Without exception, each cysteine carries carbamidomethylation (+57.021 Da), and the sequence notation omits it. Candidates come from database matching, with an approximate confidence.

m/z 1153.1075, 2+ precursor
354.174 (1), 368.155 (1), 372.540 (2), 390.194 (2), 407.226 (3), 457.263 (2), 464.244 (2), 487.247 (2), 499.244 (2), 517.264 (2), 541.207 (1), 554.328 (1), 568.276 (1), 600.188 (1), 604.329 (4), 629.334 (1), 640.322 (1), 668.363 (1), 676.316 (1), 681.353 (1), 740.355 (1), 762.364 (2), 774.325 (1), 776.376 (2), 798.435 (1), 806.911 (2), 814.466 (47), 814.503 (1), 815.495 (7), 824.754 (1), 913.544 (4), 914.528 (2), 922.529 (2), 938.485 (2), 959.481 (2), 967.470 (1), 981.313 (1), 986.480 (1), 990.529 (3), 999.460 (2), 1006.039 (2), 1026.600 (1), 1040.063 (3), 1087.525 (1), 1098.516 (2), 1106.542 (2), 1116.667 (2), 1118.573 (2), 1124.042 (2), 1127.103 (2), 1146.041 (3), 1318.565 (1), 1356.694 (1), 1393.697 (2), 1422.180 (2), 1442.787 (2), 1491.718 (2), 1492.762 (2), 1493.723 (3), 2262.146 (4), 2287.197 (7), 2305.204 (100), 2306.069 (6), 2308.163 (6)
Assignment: GGLTTSGTTSLESSLVPLTLENK
Reliability: fairly confident, 90%
Modifications: none
Elemental formula: C98H169N25O38
Calculated monoisotopic mass: 2304.2060 Da
Matched intensity: 61%
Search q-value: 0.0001
Protein match: Apolipoprotein B-100-like (LOC109112646, A0A9R0BGJ3)
Stretches of unproven order: G1-T5, G7-T9, L11-S14, P17-L18, T19-L20, E21-K23
Fragment assignments: 390.194 (y3), 604.329 (y5), 814.466 (y7), 913.544 (y8), 1026.600 (y9), 1442.787 (y13), 938.485 (y18++), 517.264 (b6), 776.376 (b9), 499.244 (b6-H2O), 1087.525 (b12-H2O), 2305.204 (precursor), 457.263 (int(LTLE)), 668.363 (int(PLTLEN))

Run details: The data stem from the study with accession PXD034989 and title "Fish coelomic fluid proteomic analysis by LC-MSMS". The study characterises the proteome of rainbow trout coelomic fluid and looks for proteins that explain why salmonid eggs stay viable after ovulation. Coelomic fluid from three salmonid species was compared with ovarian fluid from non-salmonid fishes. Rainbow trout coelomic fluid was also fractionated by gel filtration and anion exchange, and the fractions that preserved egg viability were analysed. The protease used was trypsin. Source instrument: timsTOF Pro.